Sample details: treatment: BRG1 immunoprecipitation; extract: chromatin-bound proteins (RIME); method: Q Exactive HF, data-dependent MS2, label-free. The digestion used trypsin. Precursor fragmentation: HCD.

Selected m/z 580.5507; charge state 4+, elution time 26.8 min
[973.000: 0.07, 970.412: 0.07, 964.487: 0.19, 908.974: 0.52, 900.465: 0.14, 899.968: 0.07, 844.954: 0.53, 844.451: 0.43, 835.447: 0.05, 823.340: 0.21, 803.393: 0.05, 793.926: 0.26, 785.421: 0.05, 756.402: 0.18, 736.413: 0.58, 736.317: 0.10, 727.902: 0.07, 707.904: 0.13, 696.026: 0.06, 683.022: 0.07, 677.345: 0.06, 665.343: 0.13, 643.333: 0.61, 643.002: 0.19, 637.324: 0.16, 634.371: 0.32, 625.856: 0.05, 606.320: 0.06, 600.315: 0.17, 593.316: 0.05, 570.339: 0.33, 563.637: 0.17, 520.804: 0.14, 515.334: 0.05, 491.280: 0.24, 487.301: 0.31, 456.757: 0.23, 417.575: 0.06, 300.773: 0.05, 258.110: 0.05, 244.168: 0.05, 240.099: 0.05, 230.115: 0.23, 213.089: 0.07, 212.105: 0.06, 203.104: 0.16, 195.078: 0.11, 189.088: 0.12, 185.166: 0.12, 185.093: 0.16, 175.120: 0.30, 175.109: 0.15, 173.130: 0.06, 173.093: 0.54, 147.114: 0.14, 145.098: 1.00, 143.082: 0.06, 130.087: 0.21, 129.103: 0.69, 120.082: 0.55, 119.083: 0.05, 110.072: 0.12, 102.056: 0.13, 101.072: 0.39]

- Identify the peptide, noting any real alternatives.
  TATTQETDGFQVKRPGDVNVR
Confidence: secure, 99%

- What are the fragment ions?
  y1 +R = 175.120, y4 +VNV = 487.301, y7 +PGD = 756.402, y8++ +R = 456.757, y9++ +K = 520.804, y10++ +V = 570.339, y11++ +Q = 634.371, y12++ +F = 707.904, y13++ +G = 736.413, y13+++ = 491.280, y14++ +D = 793.926, y15++ +T = 844.451, y16++ +E = 908.974, y16+++ = 606.320, y17++ +Q = 973.000, b2 +TA = 173.093, y11-NH3++ = 625.856, y13-NH3++ = 727.902, y14-NH3++ = 785.421, y15-H2O++ = 835.447, y16-H2O++ = 899.968, y16-NH3++ = 900.465, y17-NH3++ = 964.487, a2 = 145.098, TT-CO internal = 175.109, TT-H2O internal = 185.093, TT internal = 203.104, TQ-H2O internal = 212.105, TQ internal = 230.115, QE-H2O internal = 240.099, QE internal = 258.110, Q immonium = 101.072, E immonium = 102.056, F immonium = 120.082, y15++ M+1 = 844.954

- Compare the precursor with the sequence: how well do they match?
  The theoretical value, m/z 580.5476, yields a relative error of +5.3 ppm.

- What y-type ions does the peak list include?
  y1, y4, y7, y8, y9, y10, y11, y12, y13, y14, y15, y16 and y17.

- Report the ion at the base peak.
  That peak, m/z 145.098, is a2: the first 2 residues (TA), charge 1+, minus CO.